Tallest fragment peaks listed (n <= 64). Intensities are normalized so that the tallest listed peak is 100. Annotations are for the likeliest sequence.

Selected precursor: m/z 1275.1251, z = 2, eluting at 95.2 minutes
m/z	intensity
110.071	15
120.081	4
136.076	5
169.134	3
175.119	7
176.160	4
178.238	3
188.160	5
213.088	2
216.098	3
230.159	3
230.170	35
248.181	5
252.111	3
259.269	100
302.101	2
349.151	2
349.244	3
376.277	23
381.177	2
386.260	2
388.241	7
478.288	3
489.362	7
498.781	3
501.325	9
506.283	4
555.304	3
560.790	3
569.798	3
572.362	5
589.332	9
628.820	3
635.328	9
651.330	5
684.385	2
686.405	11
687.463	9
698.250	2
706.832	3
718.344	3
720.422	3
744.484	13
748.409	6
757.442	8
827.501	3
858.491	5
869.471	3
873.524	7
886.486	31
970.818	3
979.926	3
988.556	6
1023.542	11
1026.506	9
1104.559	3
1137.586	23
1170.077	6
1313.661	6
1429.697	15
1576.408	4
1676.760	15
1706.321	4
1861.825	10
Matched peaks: 230.170 [whole tag]; 886.486 [b7]; 1137.586 [b9]; 110.071 [Imm-H]; 1429.697 [b11]; 1023.542 [b8]; 686.405 [b5]; 501.325 [b3]; 757.442 [b6]; 388.241 [b2]; 572.362 [b4]; 858.491 [a7]; 136.076 [Imm-Y]; 706.832 [b11-NH3++]; 216.098 [y2-H2O]
Candidate: [TMT6plex]-SAIANAEHNYEM[Oxidation]DANNLVISQ
Chance of being right: 70%
Next best: another sequence or form (prob. 30%)
Measured neutral mass: 2548.236 Da

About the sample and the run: Derived from Bacillus subtilis PY79. Recorded for this sample: strain: PY79; material: mature spores; extract: high pH reversed-phase peptide fraction; fraction: 3. Protease used: trypsin. Data were collected on Orbitrap Fusion.